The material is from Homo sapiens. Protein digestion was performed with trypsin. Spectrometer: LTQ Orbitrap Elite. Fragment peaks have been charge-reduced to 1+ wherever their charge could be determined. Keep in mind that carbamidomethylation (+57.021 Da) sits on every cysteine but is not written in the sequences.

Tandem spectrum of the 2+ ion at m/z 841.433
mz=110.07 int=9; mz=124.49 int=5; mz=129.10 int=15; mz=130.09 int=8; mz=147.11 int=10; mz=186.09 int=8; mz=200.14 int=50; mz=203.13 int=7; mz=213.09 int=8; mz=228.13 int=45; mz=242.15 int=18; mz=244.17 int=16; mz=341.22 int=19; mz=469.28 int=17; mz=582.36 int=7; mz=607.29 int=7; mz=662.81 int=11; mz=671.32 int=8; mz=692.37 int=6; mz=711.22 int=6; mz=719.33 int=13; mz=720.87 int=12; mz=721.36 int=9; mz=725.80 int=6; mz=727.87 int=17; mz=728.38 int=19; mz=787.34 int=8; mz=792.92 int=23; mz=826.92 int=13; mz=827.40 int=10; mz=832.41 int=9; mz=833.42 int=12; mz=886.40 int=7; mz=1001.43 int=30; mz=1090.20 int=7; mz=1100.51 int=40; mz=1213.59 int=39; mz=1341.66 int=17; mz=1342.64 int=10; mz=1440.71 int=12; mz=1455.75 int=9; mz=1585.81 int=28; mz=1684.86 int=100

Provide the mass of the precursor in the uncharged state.
That works out to 1680.851 Da: (m/z − 1.00728) × 2.

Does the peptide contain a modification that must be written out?
No, none to report.

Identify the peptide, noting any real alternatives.
NILQIVDVCHDVEK (confident)

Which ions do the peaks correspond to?
110.07 H immonium; 129.10 y1-18; 130.09 y1-17; 147.11 y1; 200.14 a2; 228.13 b2; 242.15 internal LQ; 341.22 b3; 469.28 b4; 582.36 b5; 607.29 y10^2; 662.81 y11-17^2; 671.32 y11^2; 727.87 y12^2; 787.34 y6; 832.41 p-18^2; 886.40 y7; 1001.43 y8; 1100.51 y9; 1213.59 y10; 1341.66 y11